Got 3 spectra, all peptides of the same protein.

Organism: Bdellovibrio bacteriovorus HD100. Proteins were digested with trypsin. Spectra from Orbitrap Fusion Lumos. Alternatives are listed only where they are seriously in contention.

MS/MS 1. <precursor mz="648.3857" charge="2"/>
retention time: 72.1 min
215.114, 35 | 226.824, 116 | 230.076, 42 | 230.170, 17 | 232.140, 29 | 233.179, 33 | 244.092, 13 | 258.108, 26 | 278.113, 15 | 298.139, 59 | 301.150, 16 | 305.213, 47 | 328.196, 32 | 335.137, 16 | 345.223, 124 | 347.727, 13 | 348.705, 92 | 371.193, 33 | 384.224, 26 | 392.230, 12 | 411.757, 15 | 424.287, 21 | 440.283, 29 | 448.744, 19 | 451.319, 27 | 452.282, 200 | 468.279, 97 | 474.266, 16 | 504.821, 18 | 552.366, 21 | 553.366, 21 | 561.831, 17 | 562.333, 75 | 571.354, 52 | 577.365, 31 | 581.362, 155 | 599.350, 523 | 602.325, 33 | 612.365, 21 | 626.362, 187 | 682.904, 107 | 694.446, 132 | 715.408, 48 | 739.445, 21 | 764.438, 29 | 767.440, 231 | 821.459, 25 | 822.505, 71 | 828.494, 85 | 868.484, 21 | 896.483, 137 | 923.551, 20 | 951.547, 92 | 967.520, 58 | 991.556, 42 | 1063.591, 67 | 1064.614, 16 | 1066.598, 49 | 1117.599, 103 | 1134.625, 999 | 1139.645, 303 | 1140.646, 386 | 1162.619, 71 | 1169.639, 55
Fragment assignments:
  232.140 y2 +GR
  345.223 y3 +L
  474.266 y4 +E
  602.325 y5 +Q
  715.408 y6 +I
  828.494 y7 +L
  468.279 b1 +(tmtpro)-Y
  581.362 b2 +L
  694.446 b3 +I
  822.505 b4 +Q
  951.547 b5 +E
  215.114 y2-17
  328.196 y3-17
  440.283 a1
  553.366 a2
  923.551 a5
  305.213 tag ion
Possible peptides:
1. (tmtpro)-YLIQELGR, almost certain

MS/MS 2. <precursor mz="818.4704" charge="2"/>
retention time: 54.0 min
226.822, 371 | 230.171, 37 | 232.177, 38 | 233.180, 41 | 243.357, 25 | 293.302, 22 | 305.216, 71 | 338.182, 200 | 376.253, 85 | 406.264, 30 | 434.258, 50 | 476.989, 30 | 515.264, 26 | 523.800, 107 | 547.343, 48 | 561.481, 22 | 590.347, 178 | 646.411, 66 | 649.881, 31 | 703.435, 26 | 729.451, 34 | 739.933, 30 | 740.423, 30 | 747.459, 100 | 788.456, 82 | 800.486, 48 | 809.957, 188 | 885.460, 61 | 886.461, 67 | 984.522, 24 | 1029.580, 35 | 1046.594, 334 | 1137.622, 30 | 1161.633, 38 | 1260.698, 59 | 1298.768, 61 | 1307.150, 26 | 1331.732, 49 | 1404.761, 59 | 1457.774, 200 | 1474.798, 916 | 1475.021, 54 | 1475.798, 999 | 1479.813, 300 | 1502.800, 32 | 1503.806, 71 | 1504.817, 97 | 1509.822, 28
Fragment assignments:
  338.182 y2 +YR
  1046.594 y5 +K(tmtpro)FE
  523.800 y5^2
  1161.633 y6 +D
  1260.698 y7 +V
  376.253 b1 +(tmtpro)-A
  590.347 b3 +VD
  1298.768 b6 +K(tmtpro)FE
  649.881 b6^2
  1029.580 y5-17
  809.957 p-17^2
  305.216 tag ion
Possible peptides:
1. (tmtpro)-AVDK(tmtpro)FEYR, highly likely

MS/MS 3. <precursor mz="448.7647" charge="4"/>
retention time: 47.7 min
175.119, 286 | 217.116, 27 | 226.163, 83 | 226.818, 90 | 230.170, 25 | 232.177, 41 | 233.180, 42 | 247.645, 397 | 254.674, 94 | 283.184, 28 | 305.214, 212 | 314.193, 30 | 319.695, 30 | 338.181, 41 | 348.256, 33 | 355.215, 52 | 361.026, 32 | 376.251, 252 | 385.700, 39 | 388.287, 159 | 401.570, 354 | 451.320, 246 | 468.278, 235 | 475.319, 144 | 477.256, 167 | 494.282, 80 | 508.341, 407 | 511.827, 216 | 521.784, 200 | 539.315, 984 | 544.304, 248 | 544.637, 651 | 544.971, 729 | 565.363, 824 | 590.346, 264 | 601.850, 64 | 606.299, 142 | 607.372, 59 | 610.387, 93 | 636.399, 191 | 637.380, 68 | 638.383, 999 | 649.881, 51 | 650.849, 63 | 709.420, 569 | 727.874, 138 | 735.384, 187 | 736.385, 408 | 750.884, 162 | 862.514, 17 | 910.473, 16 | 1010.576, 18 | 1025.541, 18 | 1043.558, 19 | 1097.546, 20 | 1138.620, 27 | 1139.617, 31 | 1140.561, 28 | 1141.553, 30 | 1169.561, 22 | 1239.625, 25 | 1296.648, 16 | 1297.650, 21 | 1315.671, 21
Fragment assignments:
  175.119 y1 +R
  494.282 y3 +YR
  247.645 y3^2
  385.700 y5^2 +FE
  601.850 y6^2 +K(tmtpro)
  401.570 y6^3
  376.251 b1 +(tmtpro)-A
  475.319 b2 +V
  590.346 b3 +D
  511.827 b4^2 +K(tmtpro)
  649.881 b6^2 +FE
  314.193 y2-17
  477.256 y3-17
  606.299 y4-17
  650.849 y7-17^2
  348.256 a1
  305.214 tag ion
Possible peptides:
1. (tmtpro)-AVDK(tmtpro)FEYRR, almost certain
Looks chimeric with: (tmtpro)-YAVAAGGK(tmtpro) [z=3] - y1 451.320, y2 508.341, b2 539.315, y3 565.363, y4 636.399, b3 638.383, b4 709.420

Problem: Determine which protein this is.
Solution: RNA polymerase sigma factor SigA (rpoD, Q6MR57).

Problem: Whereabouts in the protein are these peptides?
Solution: AVDKFEYR (411-418), AVDKFEYRR (411-419), YLIQELGR (465-472).

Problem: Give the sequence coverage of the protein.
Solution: 17 of its 609 residues (3%).